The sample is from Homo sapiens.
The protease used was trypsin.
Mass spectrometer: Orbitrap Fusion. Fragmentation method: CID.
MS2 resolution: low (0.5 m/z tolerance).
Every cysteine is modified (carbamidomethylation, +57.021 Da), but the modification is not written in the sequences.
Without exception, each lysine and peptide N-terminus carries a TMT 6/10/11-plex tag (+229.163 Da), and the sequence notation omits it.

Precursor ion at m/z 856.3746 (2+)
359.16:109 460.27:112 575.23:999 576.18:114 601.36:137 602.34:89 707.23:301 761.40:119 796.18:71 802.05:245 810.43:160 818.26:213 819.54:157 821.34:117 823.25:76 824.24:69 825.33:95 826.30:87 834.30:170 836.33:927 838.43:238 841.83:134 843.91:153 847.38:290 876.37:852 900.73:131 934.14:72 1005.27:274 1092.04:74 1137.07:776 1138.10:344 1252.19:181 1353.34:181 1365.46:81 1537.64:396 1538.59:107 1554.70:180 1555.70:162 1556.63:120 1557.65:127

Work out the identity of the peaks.
707.23 y6, 836.33 y7 +E, 1137.07 y9 +WD, 1353.34 y11 +TD, 359.16 b1 +E, 575.23 b3 +TD, 761.40 b4 +W, 876.37 b5 +D, 1005.27 b6 +E, 1365.46 b9 +SCL, 1537.64 b11 +GD, 818.26 y7-H2O, 934.14 y8-NH3, 460.27 y4 or b2, 1252.19 y10 or b8, 847.38 p-H2O^2, 576.18 b3 M+1, 1138.10 y9 M+1, 1538.59 b11 M+1

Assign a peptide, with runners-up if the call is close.
ETDWDESCLGDR [0.99]

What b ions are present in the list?
b1, b3, b4, b5, b6, b9 and b11.

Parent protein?
Protein mab-21-like 2 (MAB21L2, Q9Y586), residues 288 to 299.